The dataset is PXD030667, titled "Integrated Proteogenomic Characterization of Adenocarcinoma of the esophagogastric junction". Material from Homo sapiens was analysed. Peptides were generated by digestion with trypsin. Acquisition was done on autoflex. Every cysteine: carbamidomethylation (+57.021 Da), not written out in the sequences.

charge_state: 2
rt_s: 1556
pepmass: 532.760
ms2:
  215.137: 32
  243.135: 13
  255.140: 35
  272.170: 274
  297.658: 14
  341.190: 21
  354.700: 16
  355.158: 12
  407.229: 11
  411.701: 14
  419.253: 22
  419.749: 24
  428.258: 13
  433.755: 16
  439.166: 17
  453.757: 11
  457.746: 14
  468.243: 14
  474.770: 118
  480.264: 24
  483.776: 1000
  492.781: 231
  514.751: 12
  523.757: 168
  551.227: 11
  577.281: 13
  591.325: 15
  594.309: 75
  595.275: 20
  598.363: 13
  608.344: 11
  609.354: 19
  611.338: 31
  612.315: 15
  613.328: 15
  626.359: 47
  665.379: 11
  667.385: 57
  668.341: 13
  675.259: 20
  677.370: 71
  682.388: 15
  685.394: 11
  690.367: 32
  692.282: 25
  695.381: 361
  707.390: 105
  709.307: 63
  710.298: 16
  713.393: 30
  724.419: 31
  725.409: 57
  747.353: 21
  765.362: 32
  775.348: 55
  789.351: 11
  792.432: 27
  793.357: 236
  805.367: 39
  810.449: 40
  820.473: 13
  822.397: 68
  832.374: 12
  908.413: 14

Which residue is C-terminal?
Arginine, symbol R.

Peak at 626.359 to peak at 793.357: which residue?
Observed 166.998, residue mass 166.998, matched to serine (S) with phosphorylation.

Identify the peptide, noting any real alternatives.
EILNRS[+79.9663]PR 99%

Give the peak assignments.
| m/z | ion |
|---|---|
| 272.170 | y2 |
| 439.166 | y3 |
| 595.275 | y4 |
| 709.307 | y5 |
| 355.158 | y5++ |
| 822.397 | y6 |
| 411.701 | y6++ |
| 468.243 | y7++ |
| 243.135 | b2 |
| 626.359 | b5 |
| 793.357 | b6 |
| 255.140 | y2-NH3 |
| 341.190 | y3-H3PO4 |
| 611.338 | y5-H3PO4 |
| 692.282 | y5-NH3 |
| 724.419 | y6-H3PO4 |
| 805.367 | y6-NH3 |
| 419.253 | y7-H3PO4++ |
| 608.344 | b5-H2O |
| 695.381 | b6-H3PO4 |
| 775.348 | b6-H2O |
| 792.432 | b7-H3PO4 |
| 215.137 | a2 |
| 598.363 | a5 |
| 765.362 | a6 |
| 483.776 | p-H3PO4++ |
| 523.757 | p-H2O++ |
| 551.227 | LNRS[+79.9663] internal |

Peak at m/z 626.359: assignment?
The ion at m/z 626.359 is b5, corresponding to the first 5 residues (EILNR), charge 1+.

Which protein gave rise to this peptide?
Calnexin (CANX, P27824), residues 578 to 585.

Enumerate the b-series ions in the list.
b2, b5 and b6.

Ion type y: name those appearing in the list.
y2, y3, y4, y5, y6 and y7.